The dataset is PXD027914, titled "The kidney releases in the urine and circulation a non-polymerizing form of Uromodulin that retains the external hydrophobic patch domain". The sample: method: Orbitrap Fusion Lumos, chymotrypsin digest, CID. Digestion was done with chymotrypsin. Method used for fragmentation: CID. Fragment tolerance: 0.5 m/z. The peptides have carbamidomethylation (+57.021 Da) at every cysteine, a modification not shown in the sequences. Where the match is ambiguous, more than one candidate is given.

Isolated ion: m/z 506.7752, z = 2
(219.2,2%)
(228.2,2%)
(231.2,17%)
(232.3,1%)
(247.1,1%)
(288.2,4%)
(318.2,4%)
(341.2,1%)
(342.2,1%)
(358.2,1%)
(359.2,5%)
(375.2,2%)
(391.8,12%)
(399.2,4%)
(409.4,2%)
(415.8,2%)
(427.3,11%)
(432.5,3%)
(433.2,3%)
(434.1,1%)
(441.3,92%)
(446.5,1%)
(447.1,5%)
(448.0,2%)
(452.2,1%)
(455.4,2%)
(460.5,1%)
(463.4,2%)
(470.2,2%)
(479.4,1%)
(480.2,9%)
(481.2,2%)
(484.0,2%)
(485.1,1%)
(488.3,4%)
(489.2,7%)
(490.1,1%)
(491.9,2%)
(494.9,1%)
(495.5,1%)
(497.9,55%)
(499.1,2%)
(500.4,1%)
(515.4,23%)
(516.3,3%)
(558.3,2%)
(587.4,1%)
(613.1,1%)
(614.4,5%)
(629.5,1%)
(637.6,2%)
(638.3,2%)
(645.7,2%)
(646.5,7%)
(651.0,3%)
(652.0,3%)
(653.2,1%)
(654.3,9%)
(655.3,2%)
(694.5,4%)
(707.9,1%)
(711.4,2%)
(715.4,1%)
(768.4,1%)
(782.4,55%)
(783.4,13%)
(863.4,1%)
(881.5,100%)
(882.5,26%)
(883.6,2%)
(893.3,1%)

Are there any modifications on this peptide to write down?
The answer is yes: cyclisation to pyroglutamate on the N-terminus.

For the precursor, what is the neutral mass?
1011.536 Da, which is the difference m/z − 1.00728 multiplied by 2.

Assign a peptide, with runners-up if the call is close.
#1 [-17.0265]-QADTVRGAVL (prob. 99%)

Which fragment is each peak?
y2+ = 231.2 | y4+ = 359.2 | b8++ = 391.8 | b4+ = 399.2 | y8++ = 415.8 | b9++ = 441.3 | a5+ = 470.2 | b5-H2O+ = 480.2 | prec-H2O++ = 497.9 | y5+ = 515.4 | y5+ M+1 = 516.3 | y6+ = 614.4 | b6+ = 654.3 | b6+ M+1 = 655.3 | b8+ = 782.4 | b8+ M+1 = 783.4 | b9+ = 881.5 | b9+ M+1 = 882.5

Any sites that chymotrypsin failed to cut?
Zero missed sites.